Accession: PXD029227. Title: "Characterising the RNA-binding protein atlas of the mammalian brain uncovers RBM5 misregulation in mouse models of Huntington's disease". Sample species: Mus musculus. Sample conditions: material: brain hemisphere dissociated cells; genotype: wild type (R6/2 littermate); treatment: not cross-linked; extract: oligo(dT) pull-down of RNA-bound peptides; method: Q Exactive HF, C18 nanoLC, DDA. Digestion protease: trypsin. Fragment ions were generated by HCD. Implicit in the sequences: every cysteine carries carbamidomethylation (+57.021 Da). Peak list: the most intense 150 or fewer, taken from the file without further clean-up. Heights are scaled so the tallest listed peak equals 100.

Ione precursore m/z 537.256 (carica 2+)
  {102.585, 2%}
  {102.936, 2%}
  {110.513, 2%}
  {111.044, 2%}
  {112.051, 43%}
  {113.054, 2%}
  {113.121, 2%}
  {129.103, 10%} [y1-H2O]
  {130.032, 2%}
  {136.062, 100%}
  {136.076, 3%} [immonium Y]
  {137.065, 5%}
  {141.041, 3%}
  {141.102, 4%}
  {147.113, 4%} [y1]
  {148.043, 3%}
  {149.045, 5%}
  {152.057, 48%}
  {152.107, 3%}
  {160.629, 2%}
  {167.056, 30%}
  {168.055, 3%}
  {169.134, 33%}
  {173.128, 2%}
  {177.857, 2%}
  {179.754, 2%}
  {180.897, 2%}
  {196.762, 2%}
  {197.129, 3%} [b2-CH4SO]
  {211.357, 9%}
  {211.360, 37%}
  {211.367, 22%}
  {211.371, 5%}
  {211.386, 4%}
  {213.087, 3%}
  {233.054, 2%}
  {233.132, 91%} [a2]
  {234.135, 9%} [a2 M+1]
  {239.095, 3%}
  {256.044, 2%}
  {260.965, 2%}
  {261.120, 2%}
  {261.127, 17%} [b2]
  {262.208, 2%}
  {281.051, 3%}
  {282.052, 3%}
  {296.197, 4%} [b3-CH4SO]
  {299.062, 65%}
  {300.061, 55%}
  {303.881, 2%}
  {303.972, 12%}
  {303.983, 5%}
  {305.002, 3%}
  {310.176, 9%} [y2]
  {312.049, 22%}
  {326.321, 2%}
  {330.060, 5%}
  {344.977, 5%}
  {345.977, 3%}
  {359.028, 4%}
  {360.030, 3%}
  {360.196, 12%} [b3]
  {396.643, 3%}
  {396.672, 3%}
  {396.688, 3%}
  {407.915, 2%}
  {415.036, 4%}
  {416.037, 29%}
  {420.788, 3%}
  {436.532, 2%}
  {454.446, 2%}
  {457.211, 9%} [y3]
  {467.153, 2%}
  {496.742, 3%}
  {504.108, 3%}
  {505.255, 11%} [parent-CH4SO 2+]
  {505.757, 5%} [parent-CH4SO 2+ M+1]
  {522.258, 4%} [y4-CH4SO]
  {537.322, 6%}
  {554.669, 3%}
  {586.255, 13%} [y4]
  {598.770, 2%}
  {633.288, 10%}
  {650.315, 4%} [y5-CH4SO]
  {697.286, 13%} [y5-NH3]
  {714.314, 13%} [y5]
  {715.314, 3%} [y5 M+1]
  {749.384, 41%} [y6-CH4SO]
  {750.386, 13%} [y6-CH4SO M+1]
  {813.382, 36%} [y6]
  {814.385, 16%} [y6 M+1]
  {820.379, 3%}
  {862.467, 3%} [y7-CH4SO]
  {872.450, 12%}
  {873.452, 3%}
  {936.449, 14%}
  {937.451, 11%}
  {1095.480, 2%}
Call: M[+15.9949]IVQEM[+15.9949]YK (0.99)
Molecular formula: C46H76N10O15S2
Explained intensity: 33%